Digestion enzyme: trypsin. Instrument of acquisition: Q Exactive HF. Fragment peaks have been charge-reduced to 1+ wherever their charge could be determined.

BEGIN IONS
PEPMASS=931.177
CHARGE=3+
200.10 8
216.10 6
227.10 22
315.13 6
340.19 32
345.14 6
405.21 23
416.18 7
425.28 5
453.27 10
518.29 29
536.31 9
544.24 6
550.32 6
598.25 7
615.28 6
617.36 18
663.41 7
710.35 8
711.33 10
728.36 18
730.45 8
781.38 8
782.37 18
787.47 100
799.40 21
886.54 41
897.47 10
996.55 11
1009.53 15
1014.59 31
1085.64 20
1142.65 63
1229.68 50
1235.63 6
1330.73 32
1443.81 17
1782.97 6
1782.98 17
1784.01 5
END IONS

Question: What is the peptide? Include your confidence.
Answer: AQTNEALAPIPELLTSGAQVGLVLTER 99%

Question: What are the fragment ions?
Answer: 787.47 y7; 1142.65 y11; 1229.68 y12; 886.54 y8; 340.19 IPE internal; 1330.73 y13; 1014.59 y9; 518.29 y4; 405.21 y3; 227.10 PE internal; 799.40 b8; 1085.64 y10; 782.37 b8-NH3; 617.36 y5; 728.36 b7; 1443.81 y14; 1782.98 y17; 1009.53 b10; 711.33 b7-NH3; 453.27 IPEL internal; 730.45 y6; 710.35 b7-H2O; 781.38 b8-H2O; 200.10 b2; 416.18 TNEA internal; 663.41 PIPELL internal; 598.25 b6-NH3; 550.32 PIPEL internal; 615.28 b6; 1235.63 b12; 345.14 TNE internal; 315.13 NEA internal; 544.24 b5; 216.10 TN internal

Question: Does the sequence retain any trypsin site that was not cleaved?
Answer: No, none.

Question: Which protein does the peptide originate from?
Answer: Protein BCP1 (BJF96_g3364, A0A2J8ECN3), residues 121 to 147.

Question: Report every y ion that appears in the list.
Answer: y3, y4, y5, y6, y7, y8, y9, y10, y11, y12, y13, y14 and y17.

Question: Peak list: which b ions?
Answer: b2, b5, b6, b7, b8, b10 and b12.